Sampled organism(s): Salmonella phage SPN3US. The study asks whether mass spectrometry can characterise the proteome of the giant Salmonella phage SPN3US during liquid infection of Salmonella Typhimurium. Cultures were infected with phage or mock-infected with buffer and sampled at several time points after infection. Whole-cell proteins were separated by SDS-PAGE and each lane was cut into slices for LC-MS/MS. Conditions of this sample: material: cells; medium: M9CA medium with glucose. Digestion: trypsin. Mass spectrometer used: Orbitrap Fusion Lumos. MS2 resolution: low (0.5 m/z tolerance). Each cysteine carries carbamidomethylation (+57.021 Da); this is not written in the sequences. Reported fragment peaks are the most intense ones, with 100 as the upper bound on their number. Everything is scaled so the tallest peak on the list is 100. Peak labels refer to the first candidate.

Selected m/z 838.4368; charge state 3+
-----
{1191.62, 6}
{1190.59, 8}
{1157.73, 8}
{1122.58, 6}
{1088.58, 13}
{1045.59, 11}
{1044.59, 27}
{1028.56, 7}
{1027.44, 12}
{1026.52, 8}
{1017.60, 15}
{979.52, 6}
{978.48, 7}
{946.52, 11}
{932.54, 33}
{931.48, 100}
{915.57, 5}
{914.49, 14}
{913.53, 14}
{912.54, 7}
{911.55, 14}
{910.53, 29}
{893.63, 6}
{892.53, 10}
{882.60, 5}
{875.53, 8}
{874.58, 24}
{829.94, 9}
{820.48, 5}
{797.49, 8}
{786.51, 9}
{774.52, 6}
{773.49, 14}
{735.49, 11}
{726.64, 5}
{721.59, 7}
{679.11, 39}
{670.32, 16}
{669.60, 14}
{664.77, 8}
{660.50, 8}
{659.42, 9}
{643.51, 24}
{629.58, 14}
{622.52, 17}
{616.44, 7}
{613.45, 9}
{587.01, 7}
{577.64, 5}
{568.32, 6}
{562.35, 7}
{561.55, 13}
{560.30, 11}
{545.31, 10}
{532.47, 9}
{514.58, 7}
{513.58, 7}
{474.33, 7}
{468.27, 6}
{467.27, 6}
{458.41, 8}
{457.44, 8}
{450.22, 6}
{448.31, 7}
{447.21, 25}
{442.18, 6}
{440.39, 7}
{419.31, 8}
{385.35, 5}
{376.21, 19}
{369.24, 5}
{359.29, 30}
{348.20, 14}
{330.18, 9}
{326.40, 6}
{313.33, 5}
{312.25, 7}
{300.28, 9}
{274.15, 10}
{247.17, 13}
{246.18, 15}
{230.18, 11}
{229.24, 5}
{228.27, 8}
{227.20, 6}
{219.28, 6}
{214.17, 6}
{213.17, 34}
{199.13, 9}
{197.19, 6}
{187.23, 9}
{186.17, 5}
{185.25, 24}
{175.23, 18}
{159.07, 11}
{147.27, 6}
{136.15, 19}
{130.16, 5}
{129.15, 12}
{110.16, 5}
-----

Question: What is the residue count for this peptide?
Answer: 23 residues long.

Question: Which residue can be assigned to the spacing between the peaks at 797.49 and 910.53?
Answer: For a gap of 113.04, the match is leucine or isoleucine (L/I), with residue mass 113.08.

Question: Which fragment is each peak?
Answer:
175.23	y1 +R
246.18	y2 +A
359.29	y3 +I
474.33	y4 +D
545.31	y5 +A
659.42	y6 +N
330.18	y6²⁺
773.49	y7 +N
874.58	y8 +T
931.48	y9 +G
1044.59	y10 +I
1157.73	y11 +L
230.18	b2 +KT
797.49	b7
910.53	b8 +I
1122.58	b10 +PD
643.51	b11²⁺ +Y
679.11	b12²⁺ +A
735.49	b13²⁺ +L
820.48	b15²⁺ +IG
228.27	y2-H2O
913.53	y9-H2O
213.17	b2-NH3
892.53	b8-H2O
110.16	immonium H
136.15	immonium Y
774.52	y7+i
875.53	y8+i
893.63	b8-H2O+i
911.55	b8+i
932.54	y9+i
1045.59	y10+i

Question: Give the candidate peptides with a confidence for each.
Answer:
#1 KTTLHDTIPDYALIGTNNADIAR	99%

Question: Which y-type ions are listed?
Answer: y1, y2, y3, y4, y5, y6, y7, y8, y9, y10 and y11.

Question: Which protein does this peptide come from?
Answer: Putative virion structural protein 21 (SPN3US_0203, G5DEU6), residues 365 to 387.